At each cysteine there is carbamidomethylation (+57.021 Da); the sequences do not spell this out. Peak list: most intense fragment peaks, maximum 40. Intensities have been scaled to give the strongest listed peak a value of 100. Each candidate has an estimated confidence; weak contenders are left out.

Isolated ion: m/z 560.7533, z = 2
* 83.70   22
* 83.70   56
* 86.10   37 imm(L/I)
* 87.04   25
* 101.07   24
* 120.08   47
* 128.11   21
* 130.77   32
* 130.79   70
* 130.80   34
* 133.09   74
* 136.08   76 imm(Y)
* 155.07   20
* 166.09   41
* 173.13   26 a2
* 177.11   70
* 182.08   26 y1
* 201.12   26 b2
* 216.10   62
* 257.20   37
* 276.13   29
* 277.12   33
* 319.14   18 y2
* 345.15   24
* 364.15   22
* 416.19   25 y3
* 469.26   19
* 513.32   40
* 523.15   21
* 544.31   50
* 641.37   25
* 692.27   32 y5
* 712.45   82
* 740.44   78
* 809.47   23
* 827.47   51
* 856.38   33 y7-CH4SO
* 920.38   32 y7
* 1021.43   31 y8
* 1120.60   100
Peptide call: VTDLEM[+15.9949]PHY
Match probability: 0.99
Modifications: oxidation on M6
Molecular formula: C49H73N11O17S
Theoretical neutral mass: 1119.4907 Da
Mass error: +1.2 ppm
Intensity explained: 23%
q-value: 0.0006
Protein match: Receptor-type tyrosine-protein phosphatase zeta (PTPRZ1, P23471)
Protein's organism: Homo sapiens
Order not fixed by the main ion series: D3-L4, E5-M6

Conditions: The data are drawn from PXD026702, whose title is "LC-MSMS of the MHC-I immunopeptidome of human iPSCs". The sample is from Homo sapiens. Proteolytic digestion was not part of the sample preparation. What were the spectra measured on? Q Exactive HF.